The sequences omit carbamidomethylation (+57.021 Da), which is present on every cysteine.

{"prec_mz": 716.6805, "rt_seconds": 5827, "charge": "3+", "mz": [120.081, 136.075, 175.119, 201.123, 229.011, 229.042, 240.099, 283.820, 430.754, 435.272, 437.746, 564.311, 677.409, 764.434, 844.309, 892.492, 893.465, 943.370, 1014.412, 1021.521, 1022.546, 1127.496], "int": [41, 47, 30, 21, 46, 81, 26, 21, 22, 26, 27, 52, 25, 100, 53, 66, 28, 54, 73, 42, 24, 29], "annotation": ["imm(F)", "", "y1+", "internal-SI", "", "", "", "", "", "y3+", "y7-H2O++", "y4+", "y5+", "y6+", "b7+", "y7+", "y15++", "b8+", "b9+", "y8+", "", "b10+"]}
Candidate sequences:
* DSCWHSAVALEQSIEFIR [near certain, 99%]
Molecular formula: C94H142N26O30S
Monoisotopic mass: 2147.0106 Da
Intensity explained: 72%
Cleavages seen: 11 of 17
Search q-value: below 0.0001
Protein: Metabotropic glutamate receptor 5 (GRM5, P41594)
Location: 97-114

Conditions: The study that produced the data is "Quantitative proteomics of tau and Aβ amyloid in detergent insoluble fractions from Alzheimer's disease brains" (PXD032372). Species of origin: Homo sapiens. The proteins were cleaved with trypsin. These are HCD spectra acquired on Orbitrap Eclipse.